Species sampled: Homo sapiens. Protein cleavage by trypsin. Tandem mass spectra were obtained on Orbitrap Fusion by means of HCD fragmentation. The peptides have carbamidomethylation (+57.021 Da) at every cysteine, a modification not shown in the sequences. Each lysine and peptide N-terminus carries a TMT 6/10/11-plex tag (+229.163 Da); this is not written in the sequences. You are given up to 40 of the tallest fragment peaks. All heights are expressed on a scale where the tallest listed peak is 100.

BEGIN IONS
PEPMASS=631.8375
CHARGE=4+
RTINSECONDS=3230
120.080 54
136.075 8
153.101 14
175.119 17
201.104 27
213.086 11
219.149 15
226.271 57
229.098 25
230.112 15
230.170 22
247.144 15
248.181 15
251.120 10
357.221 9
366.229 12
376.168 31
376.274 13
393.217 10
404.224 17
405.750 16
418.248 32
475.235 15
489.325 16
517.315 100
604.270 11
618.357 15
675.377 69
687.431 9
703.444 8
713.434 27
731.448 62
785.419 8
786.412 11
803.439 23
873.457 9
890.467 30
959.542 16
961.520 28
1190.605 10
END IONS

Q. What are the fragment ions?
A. 175.119 = y1+, 404.224 = y3+, 618.357 = y5+, 675.377 = y6+, 803.439 = y7+, 890.467 = y8+, 1190.605 = y11+, 418.248 = b2+, 517.315 = b3+, 731.448 = b5+, 959.542 = b7+, 785.419 = y7-H2O+, 786.412 = y7-NH3+, 393.217 = y7-H2O++, 713.434 = b5-H2O+, 489.325 = a3+, 219.149 = int(FV-CO), 230.112 = int(TQ), 247.144 = int(FV), 376.168 = int(PMF), 475.235 = int(PMFV), 120.080 = Imm-F, 230.170 = intact tag

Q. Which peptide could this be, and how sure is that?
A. STVLTPMFVETQASQGTLQTR
Reliability: 99%